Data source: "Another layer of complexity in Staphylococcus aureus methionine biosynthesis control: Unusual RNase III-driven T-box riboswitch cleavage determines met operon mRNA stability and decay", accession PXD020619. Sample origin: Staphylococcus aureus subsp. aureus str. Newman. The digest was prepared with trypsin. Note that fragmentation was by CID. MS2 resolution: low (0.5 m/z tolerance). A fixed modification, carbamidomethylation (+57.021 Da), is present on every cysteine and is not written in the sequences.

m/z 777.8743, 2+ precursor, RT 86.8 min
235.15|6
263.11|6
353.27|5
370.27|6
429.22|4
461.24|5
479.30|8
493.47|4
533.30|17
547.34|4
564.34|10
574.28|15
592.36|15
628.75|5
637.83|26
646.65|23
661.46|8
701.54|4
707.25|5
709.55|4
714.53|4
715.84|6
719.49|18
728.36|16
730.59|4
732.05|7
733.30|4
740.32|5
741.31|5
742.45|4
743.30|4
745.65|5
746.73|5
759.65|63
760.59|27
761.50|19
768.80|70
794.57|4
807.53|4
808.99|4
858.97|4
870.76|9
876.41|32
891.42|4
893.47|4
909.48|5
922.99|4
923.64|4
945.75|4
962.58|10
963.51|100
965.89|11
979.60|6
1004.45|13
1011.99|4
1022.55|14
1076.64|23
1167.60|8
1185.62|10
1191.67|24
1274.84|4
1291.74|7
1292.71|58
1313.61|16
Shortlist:
1. VYTDLSDDLYQSK(+8) (confidence 0.99)
Precursor mass error: -0.0 ppm
Matched intensity: 67%
Bond coverage: 11 of 12
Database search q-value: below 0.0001
Species: Staphylococcus aureus
Stretches of unproven order: S12-K13
Annotation:
ion	m/z
a2+	235.15
b2+	263.11
y3-NH3+	353.27
y3+	370.27
b4-H2O+	461.24
b4+	479.30
y4+	533.30
a5+	564.34
b5-H2O+	574.28
b5+	592.36
y11-H2O++	637.83
b6-H2O+	661.46
y12-H2O++	719.49
y12++	728.36
y6+	761.50
p-H2O++	768.80
b7+	794.57
y7+	876.41
b8-H2O+	891.42
b8+	909.48
y8+	963.51
b9-H2O+	1004.45
b9+	1022.55
y9+	1076.64
b10-H2O+	1167.60
b10+	1185.62
y10+	1191.67
y11+	1292.71
b11+	1313.61